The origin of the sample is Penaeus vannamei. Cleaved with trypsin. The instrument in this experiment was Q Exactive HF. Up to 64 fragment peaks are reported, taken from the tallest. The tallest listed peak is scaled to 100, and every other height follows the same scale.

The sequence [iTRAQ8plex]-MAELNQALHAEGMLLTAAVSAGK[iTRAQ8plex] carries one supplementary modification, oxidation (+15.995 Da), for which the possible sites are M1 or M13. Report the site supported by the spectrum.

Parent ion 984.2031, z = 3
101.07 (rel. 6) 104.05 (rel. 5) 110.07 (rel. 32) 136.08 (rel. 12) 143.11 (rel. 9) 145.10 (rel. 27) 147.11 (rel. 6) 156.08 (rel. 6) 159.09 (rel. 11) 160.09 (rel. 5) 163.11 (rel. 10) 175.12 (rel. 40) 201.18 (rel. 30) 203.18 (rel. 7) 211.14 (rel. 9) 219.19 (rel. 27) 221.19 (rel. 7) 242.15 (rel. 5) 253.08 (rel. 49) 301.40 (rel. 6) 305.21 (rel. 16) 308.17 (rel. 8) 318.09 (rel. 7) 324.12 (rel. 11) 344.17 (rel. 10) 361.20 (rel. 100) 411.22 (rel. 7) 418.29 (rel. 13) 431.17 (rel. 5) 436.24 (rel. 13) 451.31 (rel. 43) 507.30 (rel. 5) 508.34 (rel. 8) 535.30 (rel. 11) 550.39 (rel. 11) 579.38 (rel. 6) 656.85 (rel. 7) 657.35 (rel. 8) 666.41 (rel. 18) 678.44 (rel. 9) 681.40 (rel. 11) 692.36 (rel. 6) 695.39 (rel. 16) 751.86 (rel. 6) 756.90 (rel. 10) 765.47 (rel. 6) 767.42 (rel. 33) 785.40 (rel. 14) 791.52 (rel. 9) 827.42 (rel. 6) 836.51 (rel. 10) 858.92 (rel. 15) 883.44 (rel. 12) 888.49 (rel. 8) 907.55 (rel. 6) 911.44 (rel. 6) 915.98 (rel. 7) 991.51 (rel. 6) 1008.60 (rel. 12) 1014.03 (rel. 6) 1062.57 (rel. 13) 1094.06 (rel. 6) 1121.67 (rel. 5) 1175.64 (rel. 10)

The evidence from b11^2 at 756.90, b12^2 at 785.40 and b7 at 1062.57 fits M13 and not M1. Localized to M13: [iTRAQ8plex]-MAELNQALHAEGM[Oxidation]LLTAAVSAGK[iTRAQ8plex].

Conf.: very high
Interpreted peaks: imm. Q (101.07), imm. M (104.05), imm. H (110.07), AAV internal (242.15), y1 (451.31), b2 (507.30), y2 (508.34), y3 (579.38), b9^2 (656.85), b9^2 13C (657.35), y4 (666.41), b10^2 (692.36), b11^2 (756.90), y5 (765.47), b12^2 (785.40), y6 (836.51), b13^2 (858.92), y15^2 (888.49), y7 (907.55), b6 (991.51), y8 (1008.60), b16-NH3^2 (1014.03), b7 (1062.57), y9 (1121.67), b8 (1175.64)